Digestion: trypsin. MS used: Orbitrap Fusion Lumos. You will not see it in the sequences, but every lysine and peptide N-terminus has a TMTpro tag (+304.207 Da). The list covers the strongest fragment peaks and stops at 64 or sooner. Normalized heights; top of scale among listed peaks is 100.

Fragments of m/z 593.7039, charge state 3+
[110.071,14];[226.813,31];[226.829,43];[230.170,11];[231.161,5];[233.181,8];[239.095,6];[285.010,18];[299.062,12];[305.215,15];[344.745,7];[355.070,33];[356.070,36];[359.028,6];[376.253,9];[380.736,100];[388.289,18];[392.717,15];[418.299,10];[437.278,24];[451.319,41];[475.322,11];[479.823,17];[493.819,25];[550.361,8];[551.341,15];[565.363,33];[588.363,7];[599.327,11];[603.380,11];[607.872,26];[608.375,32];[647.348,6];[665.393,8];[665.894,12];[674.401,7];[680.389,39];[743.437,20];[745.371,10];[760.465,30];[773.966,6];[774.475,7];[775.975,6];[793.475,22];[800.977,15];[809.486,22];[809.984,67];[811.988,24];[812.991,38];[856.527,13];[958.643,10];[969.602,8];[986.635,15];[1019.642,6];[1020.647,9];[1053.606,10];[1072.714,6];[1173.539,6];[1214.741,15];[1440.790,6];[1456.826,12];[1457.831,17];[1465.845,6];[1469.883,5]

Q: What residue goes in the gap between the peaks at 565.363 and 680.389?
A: The interval measures 115.026 and matches aspartate (D), residue mass 115.027.

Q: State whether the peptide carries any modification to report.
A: No, there is none to report.

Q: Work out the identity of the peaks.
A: y(1) at 451.319; y(2) at 565.363; y(3) at 680.389; y(4) at 793.475; y(6) at 1019.642; b(1)^2 at 231.161; b(4) at 760.465; b(4)^2 at 380.736; b(5)^2 at 437.278; b(6) at 986.635; b(6)^2 at 493.819; b(7)^2 at 550.361; b(8) at 1214.741; b(8)^2 at 607.872; b(4)-NH3 at 743.437; b(5)-NH3 at 856.527; b(6)-NH3 at 969.602; a(6) at 958.643; tag ion at 305.215; b(8)^2 isotope at 608.375

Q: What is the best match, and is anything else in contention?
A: RLADLLLDNK 99%

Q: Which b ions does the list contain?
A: b1, b4, b5, b6, b7 and b8.